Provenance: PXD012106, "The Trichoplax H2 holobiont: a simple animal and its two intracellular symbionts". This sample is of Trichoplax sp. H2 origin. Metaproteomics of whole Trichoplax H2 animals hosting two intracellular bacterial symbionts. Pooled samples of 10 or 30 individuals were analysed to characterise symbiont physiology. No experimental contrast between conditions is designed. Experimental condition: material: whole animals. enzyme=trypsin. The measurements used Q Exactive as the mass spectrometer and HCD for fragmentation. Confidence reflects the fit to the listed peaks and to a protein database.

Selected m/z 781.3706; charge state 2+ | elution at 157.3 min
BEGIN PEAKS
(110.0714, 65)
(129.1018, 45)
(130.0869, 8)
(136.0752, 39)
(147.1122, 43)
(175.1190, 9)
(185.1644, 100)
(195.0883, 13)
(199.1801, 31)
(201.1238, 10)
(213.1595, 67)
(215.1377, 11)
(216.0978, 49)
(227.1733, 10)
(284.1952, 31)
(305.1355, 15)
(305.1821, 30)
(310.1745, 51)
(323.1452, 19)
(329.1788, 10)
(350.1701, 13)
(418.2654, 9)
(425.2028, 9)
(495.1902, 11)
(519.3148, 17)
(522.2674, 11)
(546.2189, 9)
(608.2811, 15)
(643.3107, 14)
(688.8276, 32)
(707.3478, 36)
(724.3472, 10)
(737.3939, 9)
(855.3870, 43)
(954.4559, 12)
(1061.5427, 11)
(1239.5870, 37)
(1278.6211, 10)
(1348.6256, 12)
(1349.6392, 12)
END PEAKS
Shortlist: {"NAHGDIVPDAFDYK": 0.99}
Calculated mass: 1560.7209 Da | Stretches of unproven order: G4-D5, P8-D9, A10-F11
Peak annotations: 110.0714 H immonium, 129.1018 y1-H2O, 130.0869 y1-NH3, 136.0752 Y immonium, 147.1122 y1, 185.1644 IV-CO internal, 195.0883 HG internal, 213.1595 IV internal, 305.1355 b3-H2O, 310.1745 y2, 323.1452 b3, 425.2028 y3, 495.1902 b5, 546.2189 PDAFD internal, 608.2811 b6, 643.3107 y5, 688.8276 y12 2+, 707.3478 b7, 724.3472 y13 2+, 855.3870 y7, 954.4559 y8, 1239.5870 y11